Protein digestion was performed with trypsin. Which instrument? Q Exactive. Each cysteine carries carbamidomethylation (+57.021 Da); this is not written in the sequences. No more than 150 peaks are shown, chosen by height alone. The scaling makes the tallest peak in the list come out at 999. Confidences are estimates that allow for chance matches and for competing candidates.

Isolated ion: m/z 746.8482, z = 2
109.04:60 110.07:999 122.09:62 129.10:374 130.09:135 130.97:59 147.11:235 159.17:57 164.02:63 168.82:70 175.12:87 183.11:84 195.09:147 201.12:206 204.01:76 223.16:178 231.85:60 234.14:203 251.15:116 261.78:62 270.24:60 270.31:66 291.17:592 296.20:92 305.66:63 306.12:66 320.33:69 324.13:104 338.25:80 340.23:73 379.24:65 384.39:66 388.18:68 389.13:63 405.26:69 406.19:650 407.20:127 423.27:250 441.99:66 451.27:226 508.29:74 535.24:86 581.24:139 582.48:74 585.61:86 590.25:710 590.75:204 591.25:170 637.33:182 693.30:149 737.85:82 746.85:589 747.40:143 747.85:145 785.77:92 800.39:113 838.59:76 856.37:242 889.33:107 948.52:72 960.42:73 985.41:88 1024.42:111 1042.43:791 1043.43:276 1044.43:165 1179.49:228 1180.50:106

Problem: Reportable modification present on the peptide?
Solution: Yes, the peptide carries deamidation on N11.

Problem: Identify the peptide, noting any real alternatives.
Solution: VTIHGEYSAEN(deam)GSK (prob. 0.99)

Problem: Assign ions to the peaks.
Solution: 110.07 = imm. H; 129.10 = y1-H2O; 130.09 = y1-NH3; 147.11 = y1; 183.11 = b2-H2O; 195.09 = int(HG); 201.12 = b2; 223.16 = int(IH-CO); 234.14 = y2; 251.15 = int(IH); 291.17 = y3; 296.20 = b3-H2O; 306.12 = int(HGE-H2O); 324.13 = int(HGE); 388.18 = y4-H2O; 389.13 = int(EN(deam)GS); 406.19 = y4; 407.20 = y4 iso1; 423.27 = a4; 451.27 = b4; 508.29 = b5; 535.24 = y5; 581.24 = y11-H2O^2; 590.25 = y11^2; 590.75 = y11^2 iso1; 591.25 = y11^2 iso2; 637.33 = b6; 693.30 = y7; 737.85 = p-H2O^2; 746.85 = p^2; 800.39 = b7; 856.37 = y8; 985.41 = y9; 1024.42 = y10-H2O; 1042.43 = y10; 1043.43 = y10 iso1; 1044.43 = y10 iso2; 1179.49 = y11; 1180.50 = y11 iso1

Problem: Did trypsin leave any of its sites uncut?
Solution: Count: 0.

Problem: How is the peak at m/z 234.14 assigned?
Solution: The signal at m/z 234.14 is annotated y2: the last 2 residues (SK), charge 1+.

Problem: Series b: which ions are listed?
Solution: b2, b4, b5, b6 and b7.

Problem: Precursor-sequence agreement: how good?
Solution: The mass error is -1.5 ppm, as the calculated m/z is 746.8494.